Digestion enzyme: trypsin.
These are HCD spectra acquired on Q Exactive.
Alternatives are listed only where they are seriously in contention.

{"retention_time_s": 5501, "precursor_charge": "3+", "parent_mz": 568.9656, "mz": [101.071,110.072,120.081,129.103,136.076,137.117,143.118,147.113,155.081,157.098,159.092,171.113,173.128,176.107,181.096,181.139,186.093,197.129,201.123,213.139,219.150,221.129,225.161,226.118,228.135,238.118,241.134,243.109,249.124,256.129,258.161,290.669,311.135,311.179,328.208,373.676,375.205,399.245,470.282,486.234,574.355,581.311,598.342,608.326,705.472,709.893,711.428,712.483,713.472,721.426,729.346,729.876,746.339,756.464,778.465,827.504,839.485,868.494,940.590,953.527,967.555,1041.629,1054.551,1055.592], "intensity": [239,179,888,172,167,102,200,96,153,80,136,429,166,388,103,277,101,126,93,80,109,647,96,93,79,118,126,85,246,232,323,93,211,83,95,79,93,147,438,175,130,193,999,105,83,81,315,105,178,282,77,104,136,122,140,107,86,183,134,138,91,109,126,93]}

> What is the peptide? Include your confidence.
- FTPGTFTNQIQAAFR[Label:13C(6)] - 99%

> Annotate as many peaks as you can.
101.071: immonium Q
120.081: immonium F
181.139: y1
221.129: a2
238.118: internal TPG-H2O
249.124: b2
256.129: internal TPG
311.179: y2-NH3
328.208: y2
399.245: y3
470.282: y4
486.234: b5-H2O
581.311: y5-NH3
598.342: y5
711.428: y6
839.485: y7
953.527: y8

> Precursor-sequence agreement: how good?
The error is +1.3 ppm, given a calculated m/z of 568.9648.